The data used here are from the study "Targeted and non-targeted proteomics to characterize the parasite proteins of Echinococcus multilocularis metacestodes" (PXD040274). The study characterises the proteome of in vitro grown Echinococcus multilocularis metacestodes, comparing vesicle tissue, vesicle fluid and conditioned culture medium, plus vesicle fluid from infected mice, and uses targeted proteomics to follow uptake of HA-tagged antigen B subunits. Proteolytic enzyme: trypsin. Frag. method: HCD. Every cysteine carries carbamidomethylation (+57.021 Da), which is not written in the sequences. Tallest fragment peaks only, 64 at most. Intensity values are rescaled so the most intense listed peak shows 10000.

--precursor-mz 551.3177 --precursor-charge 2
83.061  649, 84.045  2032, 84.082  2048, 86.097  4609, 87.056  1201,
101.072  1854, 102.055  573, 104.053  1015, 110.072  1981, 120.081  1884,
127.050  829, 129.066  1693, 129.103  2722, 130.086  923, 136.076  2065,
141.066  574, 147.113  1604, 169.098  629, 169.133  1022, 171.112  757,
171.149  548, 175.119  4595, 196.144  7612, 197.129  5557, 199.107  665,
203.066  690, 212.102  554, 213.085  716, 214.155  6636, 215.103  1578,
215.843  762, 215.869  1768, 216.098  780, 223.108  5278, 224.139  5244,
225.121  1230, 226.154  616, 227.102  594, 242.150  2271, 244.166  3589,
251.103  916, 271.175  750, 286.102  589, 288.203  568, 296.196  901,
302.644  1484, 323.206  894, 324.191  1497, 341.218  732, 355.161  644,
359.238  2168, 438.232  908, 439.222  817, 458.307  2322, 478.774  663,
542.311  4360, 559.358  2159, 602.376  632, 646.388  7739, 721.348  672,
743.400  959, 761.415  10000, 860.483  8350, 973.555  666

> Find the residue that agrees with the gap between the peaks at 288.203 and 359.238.
The gap equals 71.035 and corresponds to alanine (A), which has a residue mass of 71.037.

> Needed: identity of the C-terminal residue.
Arginine, symbol R.

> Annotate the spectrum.
175.119 is y1; 288.203 is y2; 359.238 is y3; 458.307 is y4; 559.358 is y5; 646.388 is y6; 761.415 is y7; 860.483 is y8; 242.150 is b2; 341.218 is b3; 743.400 is b7; 271.175 is y2-NH3; 478.774 is y9-NH3²⁺; 224.139 is b2-H2O; 225.121 is b2-NH3; 323.206 is b3-H2O; 324.191 is b3-NH3; 438.232 is b4-H2O; 439.222 is b4-NH3; 101.072 is a1; 214.155 is a2; 542.311 is precursor-H2O²⁺; 171.112 is VA internal; 203.066 is DS internal; 215.103 is VD internal; 84.045 is imm Q-NH3; 86.097 is imm L/I

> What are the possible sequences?
1. QLVDSTVALR: almost certain